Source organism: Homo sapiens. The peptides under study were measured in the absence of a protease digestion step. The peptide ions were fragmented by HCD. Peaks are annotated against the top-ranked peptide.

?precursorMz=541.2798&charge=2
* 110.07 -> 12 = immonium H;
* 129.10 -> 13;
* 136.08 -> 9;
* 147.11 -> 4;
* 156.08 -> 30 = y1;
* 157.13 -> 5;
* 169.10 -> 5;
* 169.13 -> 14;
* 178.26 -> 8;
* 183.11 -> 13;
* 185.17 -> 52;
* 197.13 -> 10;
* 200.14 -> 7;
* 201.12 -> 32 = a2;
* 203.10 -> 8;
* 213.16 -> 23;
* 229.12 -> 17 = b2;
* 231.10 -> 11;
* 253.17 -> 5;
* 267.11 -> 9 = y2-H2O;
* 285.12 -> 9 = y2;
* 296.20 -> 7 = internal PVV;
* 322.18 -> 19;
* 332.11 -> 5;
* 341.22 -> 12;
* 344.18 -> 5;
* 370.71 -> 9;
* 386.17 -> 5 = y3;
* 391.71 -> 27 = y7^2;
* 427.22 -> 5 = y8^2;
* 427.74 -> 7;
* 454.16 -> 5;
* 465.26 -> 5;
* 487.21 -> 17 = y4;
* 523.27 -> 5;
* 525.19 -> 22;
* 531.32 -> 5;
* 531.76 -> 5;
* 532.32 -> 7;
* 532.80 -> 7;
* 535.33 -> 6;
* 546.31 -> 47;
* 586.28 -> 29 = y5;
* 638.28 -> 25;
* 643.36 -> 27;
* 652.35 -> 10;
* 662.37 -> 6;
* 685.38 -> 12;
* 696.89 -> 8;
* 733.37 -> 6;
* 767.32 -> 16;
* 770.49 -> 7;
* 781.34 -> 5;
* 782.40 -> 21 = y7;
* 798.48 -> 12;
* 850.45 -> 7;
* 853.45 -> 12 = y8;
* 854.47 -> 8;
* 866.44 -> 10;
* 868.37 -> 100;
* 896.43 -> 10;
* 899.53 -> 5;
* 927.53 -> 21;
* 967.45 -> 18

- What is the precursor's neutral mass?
  First m/z − 1.00728, then × 2: 1080.545 Da.

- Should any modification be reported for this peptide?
  No, nothing to report.

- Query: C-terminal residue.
  The residue is histidine (H).

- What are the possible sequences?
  {"EVAPVVTTEH": "high"}

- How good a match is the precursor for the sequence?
  The m/z should be 541.2798 in theory, so the error is -0.1 ppm.